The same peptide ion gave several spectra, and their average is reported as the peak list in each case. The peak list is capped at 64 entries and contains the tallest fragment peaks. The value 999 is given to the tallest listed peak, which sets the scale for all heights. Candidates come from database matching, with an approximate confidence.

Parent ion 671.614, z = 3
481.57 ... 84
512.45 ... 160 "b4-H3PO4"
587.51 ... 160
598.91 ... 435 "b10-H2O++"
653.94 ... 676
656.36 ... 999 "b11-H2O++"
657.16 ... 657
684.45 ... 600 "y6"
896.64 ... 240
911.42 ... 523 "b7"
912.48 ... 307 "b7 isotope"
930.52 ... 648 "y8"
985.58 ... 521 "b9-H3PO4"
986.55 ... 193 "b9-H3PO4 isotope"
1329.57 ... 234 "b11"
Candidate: [+28.0313]-REES[+79.9663]DGETAMDVSEGHK[+28.0313] (prob. 0.55); else [+28.0313]-REESDGET[+79.9663]AMDVSEGHK[+28.0313] (prob. 0.25); else [+28.0313]-REESDGETAMDVS[+79.9663]EGHK[+28.0313] (prob. 0.10)
Too few site-determining ions to place the modification firmly.
From protein: Pre-mRNA-processing protein 40A (PRP40A, B6EUA9)
Position in protein: 855-871
Taxon: Arabidopsis thaliana

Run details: The origin of the sample is Arabidopsis thaliana. How were the ions fragmented? By CID. MS2 resolution: low (0.5 m/z tolerance).